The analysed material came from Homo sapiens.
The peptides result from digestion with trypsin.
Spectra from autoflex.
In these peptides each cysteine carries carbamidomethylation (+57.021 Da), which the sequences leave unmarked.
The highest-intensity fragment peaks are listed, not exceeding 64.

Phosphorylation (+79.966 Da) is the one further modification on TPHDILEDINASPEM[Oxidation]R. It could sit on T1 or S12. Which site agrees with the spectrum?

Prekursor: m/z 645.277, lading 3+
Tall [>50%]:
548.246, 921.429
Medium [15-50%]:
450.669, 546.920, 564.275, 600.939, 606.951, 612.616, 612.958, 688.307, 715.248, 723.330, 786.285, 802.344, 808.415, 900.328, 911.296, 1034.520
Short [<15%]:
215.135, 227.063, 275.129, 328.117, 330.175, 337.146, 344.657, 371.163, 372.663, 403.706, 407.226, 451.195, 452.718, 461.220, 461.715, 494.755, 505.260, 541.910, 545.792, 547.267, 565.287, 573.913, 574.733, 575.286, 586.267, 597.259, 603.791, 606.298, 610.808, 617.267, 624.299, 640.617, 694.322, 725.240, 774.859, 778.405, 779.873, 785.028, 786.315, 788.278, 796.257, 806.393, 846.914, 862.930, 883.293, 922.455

The site is S12, that is, TPHDILEDINAS[Phospho]PEM[Oxidation]R. It is S12, and not T1, that fits y7 at 900.328, b8 at 921.429 and b9 at 1034.520.

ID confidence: 0.99
Fragment matches:
  921.429 b8
  548.246 y4
  900.328 y7
  688.307 y6-H3PO4
  1034.520 b9
  786.285 y6
  564.275 b5
  802.344 y7-H3PO4
  715.248 y5
  612.616 p-H3PO4^3
  450.669 y7^2
  806.393 b7
  617.267 y5-H3PO4
  451.195 b4
  344.657 y6-H3PO4^2
  883.293 y7-NH3
  330.175 b6-H2O^2
  403.706 b7^2
  778.405 a7
  461.220 b8^2